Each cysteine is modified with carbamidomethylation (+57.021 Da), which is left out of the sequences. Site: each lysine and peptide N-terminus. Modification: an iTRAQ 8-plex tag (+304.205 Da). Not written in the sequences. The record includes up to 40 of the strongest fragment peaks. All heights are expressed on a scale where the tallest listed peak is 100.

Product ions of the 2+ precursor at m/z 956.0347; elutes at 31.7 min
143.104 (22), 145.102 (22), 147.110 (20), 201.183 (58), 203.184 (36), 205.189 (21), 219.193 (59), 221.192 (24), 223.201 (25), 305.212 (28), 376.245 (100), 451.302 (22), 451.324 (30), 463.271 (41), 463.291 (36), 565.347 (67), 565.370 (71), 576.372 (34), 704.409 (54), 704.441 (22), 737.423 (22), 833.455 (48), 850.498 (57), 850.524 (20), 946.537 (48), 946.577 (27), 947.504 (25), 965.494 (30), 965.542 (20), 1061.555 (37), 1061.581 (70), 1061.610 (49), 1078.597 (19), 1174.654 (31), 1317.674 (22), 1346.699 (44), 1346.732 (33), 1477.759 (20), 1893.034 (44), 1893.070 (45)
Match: ASLQELDLGDNK (prob. 99%)
Modifications: only the fixed ones | Mass error: -1.1 ppm | Explained intensity: 43% | Cleavages seen: 8 of 11 | Species: Felis catus | Neutral mass: 1910.055 Da
Matched peaks: 376.245 is b1 | 565.370 is y2 | 1061.581 is b7 | 850.498 is y5 | 946.537 is b6 | 833.455 is b5 | 1346.699 is b10 | 576.372 is b3 | 1174.654 is b8 | 451.324 is y1 | 305.212 is whole tag | 947.504 is p-17(2+) | 1317.674 is y9-18 | 737.423 is y4 | 1078.597 is y7

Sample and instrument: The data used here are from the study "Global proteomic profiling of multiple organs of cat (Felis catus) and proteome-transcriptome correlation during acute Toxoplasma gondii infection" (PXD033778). The sample originates from Felis catus. Experimental condition: time: 7 days post-infection. The protein sample was treated with trypsin for digestion. Instrument used: TripleTOF 5600.